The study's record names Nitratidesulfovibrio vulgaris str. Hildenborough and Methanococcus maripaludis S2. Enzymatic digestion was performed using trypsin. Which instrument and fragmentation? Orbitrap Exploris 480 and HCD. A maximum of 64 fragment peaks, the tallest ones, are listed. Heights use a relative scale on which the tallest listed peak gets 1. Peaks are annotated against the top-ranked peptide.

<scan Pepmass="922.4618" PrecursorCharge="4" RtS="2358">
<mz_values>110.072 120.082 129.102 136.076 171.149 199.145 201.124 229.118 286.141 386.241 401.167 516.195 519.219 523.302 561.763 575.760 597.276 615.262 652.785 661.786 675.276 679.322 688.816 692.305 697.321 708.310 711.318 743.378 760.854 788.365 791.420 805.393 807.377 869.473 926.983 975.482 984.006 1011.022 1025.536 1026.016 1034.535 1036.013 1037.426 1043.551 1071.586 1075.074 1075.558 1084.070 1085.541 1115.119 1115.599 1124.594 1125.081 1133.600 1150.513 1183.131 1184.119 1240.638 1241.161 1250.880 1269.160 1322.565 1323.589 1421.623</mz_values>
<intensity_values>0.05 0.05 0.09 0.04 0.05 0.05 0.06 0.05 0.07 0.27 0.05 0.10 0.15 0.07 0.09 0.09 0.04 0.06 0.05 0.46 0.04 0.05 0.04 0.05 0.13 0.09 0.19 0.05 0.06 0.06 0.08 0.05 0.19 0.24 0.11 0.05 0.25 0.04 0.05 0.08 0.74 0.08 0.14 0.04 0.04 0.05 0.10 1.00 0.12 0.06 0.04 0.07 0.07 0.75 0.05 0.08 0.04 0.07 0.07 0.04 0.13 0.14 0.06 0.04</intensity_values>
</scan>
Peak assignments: imm H at 110.072, y1-H2O at 129.102, VV-CO internal at 171.149, VV internal at 199.145, y2-NH3 at 201.124, DL internal at 229.118, DLG internal at 286.141, y4 at 386.241, DDLG internal at 401.167, b9 2+ at 519.219, y5 at 523.302, b10 2+ at 575.760, b12-H2O 2+ at 652.785, b12 2+ at 661.786, b6 at 708.310, b13 2+ at 711.318, b7-CH4SO at 743.378, b14 2+ at 760.854, y14 2+ at 791.420, b7 at 807.377, y16 2+ at 869.473, y17 2+ at 926.983, y18-NH3 2+ at 975.482, y18 2+ at 984.006, y19-H2O 2+ at 1025.536, y19-NH3 2+ at 1026.016, y19 2+ at 1034.535, b9 at 1037.426, y20-NH3 2+ at 1075.558, y20 2+ at 1084.070, y21-H2O 2+ at 1124.594, y21-NH3 2+ at 1125.081, y21 2+ at 1133.600, b10 at 1150.513, y22 2+ at 1183.131, y23 2+ at 1240.638, y24 2+ at 1269.160, b12 at 1322.565, b13 at 1421.623
Candidate: GM(+15.99)DKM(+15.99)LVDDLGDVVVTNDGVTILREMSVEHPAAK, probable
Mass error: +4.9 ppm
Share of listed intensity explained: 81%
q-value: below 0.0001